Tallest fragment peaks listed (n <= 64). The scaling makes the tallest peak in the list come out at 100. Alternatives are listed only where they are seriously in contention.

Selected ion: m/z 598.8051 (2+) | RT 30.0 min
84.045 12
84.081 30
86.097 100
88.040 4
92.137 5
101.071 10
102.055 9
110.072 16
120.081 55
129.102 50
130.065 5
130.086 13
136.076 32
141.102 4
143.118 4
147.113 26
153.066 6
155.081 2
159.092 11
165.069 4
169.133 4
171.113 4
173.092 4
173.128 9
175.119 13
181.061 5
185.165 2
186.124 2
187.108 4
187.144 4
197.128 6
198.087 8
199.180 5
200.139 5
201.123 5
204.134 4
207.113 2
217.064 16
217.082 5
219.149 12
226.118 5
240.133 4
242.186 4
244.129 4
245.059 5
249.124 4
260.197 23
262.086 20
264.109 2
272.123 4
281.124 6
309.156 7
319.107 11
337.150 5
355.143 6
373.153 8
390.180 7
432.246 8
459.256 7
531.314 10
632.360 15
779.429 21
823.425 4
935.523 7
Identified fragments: 147.113: y1 +K | 260.197: y2 +L | 432.246: y4 +GD | 531.314: y5 +V | 632.360: y6 +T | 779.429: y7 +F | 935.523: y9 +GV | 262.086: b2 +M[Oxidation]N | 319.107: b3 +G | 129.102: y1-H2O | 130.086: y1-NH3 | 242.186: y2-H2O | 459.256: y9-H2O^2+ | 198.087: b2-CH4SO | 245.059: b2-NH3 | 173.128: int(TV-CO) | 201.123: int(TV) | 249.124: int(FT) | 272.123: int(VGD) | 84.081: K-NH3 immonium | 86.097: L/I immonium | 88.040: D immonium | 120.081: F immonium
Best candidate: M[Oxidation]NGVFTVGDLK, 99%
Mods: oxidation on M1
Chemical formula: C52H85N13O17S
Calculated monoisotopic mass: 1195.5907 Da
Intensity explained: 61%
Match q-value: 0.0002
Neutral mass: 1195.596 Da
Order taken from the database: M1-N2, G8-D9

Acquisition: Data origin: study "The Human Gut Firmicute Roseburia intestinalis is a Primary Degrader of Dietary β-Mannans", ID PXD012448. The sample under study is from Roseburia intestinalis L1-82. Sample conditions: strain: L1-82; genome: PRJNA30005; medium: YCFA with 0.5% acetylated galactoglucomannan; time: mid-exponential phase. Digestion: trypsin. Which instrument and fragmentation? Q Exactive and HCD.